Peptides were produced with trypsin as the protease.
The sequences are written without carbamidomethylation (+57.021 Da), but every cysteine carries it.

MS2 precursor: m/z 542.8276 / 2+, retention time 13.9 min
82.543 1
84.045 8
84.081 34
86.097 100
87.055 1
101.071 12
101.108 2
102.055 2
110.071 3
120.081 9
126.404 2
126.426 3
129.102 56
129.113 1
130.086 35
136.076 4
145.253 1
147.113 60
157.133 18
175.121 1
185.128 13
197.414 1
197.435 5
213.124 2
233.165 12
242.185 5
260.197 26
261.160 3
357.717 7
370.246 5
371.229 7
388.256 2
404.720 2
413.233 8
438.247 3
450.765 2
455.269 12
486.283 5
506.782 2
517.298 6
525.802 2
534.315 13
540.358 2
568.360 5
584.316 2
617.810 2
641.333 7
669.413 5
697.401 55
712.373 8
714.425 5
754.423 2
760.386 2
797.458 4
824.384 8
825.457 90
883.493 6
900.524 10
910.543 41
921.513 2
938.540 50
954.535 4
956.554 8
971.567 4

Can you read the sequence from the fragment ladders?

The neutral mass is 1083.641 Da for the 2+ precursor at m/z 542.8276.

The y ladder begins at 19.018 (water plus a proton) and is read from the C-terminus:
y1 147.113: +128.095 = K
y2 260.197: +113.084 = L/I
y3 388.256: +128.059 = Q
y4 517.298: +129.042 = E
y(n) 900.524: +383.226 = an unresolved gap
y(n) 971.567: +71.043 = A
Gap between the last y ion and the whole peptide (MH+): 113.08 = L/I

b series, reading in from the N-terminus, initial value a proton (1.007):
b2 185.128: +184.121 = a gap that could be A + L/I
b4 455.269: +270.141 = a gap that could be N + R
b5 568.360: +113.091 = L/I
b6 697.401: +129.041 = E
b7 825.457: +128.056 = Q
b8 938.540: +113.083 = L/I
Delta (MH+ - H2O - last b): 128.10 = K

What the steps support is LA(270.141 Da)LEQLK; they leave the rest open. L stands for leucine or isoleucine, which have the same mass.

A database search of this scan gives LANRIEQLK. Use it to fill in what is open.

- NR: calculated 270.144, observed 270.141
Calculated mass 1083.640 Da; observed 1083.641 Da.

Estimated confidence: high, 99%
Ion assignments:
m/z 84.045: imm. E-H2O
m/z 84.081: imm. K-NH3
m/z 86.097: imm. L/I
m/z 87.055: imm. N
m/z 101.071: imm. Q
m/z 101.108: imm. K
m/z 102.055: imm. E
m/z 129.102: y1-H2O
m/z 129.113: imm. R
m/z 130.086: y1-NH3
m/z 147.113: y1
m/z 157.133: a2
m/z 185.128: b2
m/z 242.185: y2-H2O
m/z 260.197: y2
m/z 370.246: y3-H2O
m/z 371.229: y3-NH3
m/z 388.256: y3
m/z 404.720: b7-NH3 2+
m/z 413.233: b7 2+
m/z 438.247: b4-NH3
m/z 450.765: y7 2+
m/z 455.269: b4
m/z 486.283: y8 2+
m/z 517.298: y4
m/z 534.315: precursor-NH3 2+
m/z 540.358: a5
m/z 568.360: b5
m/z 697.401: b6
m/z 797.458: a7
m/z 825.457: b7
m/z 883.493: y7-NH3
m/z 900.524: y7
m/z 910.543: a8
m/z 921.513: b8-NH3
m/z 938.540: b8
m/z 954.535: y8-NH3
m/z 971.567: y8